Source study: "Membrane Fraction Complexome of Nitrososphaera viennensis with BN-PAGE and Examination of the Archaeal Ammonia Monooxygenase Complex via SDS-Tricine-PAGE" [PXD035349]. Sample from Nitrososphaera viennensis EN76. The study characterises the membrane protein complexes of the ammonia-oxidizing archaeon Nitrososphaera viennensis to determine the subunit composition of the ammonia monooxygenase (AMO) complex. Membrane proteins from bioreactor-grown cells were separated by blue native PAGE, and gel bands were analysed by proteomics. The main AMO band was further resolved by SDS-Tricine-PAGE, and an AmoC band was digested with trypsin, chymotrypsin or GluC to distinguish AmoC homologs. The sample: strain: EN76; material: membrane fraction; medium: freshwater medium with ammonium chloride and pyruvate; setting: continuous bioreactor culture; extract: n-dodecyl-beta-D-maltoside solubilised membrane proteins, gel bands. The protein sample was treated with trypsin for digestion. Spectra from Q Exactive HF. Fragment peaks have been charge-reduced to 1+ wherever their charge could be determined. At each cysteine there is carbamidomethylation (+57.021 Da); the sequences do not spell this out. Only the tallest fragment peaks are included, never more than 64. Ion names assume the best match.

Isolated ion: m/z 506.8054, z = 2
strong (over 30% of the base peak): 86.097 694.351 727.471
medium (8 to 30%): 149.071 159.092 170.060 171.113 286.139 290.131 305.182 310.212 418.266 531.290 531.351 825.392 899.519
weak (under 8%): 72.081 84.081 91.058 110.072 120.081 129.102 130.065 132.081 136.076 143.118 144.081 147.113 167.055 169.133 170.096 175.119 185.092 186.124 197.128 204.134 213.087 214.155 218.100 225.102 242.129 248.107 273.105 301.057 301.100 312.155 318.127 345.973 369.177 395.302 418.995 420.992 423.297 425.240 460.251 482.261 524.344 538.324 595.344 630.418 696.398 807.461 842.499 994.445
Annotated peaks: 86.097 = imm. L/I; 727.471 = y7+; 899.519 = y9+; 531.351 = y5+; 305.182 = y3+; 286.139 = b3+; 418.266 = y4+; 171.113 = b2+; 310.212 = int. PVL; 482.261 = b5+; 630.418 = y6+; 842.499 = y8+; 169.133 = int. PV-CO; 197.128 = int. PV; 72.081 = imm. V; 595.344 = b6+; 204.134 = y2+; 129.102 = y1-H2O+; 423.297 = int. PVLI; 143.118 = a2+; 312.155 = int. DPV; 425.240 = int. DPVL; 147.113 = y1+; 524.344 = int. PVLIT; 84.081 = imm. K-NH3; 185.092 = int. DP-CO; 369.177 = int. GDPV; 213.087 = int. DP; 186.124 = y2-H2O+
Proposed sequence: IGDPVLITGK (very high)
Modifications: none
Molecular formula: C46H81N11O14
Theoretical neutral mass: 1011.5964 Da
Share of listed intensity explained: 62%
Cleavages seen: 9 of 9
Protein match: Putative mechanosensitive ion channel MscS (mscS, A0A060HKT3)
Position in protein: 128-137
Protein's organism: Nitrososphaera viennensis
Precursor neutral mass: 1011.596 Da
Residues the ladder does not order: none